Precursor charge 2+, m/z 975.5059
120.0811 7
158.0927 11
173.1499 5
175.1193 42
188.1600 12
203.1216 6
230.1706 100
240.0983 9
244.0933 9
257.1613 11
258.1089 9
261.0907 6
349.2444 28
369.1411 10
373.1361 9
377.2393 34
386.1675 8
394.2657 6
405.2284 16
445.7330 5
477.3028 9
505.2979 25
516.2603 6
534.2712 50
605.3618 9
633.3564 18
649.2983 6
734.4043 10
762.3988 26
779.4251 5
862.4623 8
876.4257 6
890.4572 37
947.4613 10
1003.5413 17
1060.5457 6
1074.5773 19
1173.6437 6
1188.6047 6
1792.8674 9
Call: (+229.16)-FQQEQLAVQDEMVR [confident]
Molecular formula: C81[13C]4H137N22[15N]O27S
Calculated monoisotopic mass: 1948.9880 Da
Explained intensity: 91%
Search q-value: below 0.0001
Protein match: MICOS complex subunit Mic25 (Chchd6, Q91VN4)
Protein positions: 128-141
Measured neutral mass: 1948.997 Da
Annotation:
120.08  imm. F
158.09  y1-NH3
175.12  y1
230.17  cleaved tag
240.10  int QE-H2O
244.09  int QD
257.16  y2-NH3
258.11  int QE
261.09  int EM
349.24  a1
373.14  int QDE
377.24  b1
386.17  int QQE
405.23  y3
477.30  a2
505.30  b2
516.26  y4-H2O
534.27  y4
605.36  a3
633.36  b3
649.30  y5
734.40  a4
762.40  b4
862.46  a5
876.43  y7
890.46  b5
947.46  y8
1003.54  b6
1060.55  y9
1074.58  b7
1173.64  b8
1188.60  y10

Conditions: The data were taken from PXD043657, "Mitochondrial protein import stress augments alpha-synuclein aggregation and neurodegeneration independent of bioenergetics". The sample derives from Mus musculus. Digestion enzyme: trypsin. Spectra were acquired on Orbitrap Fusion Lumos.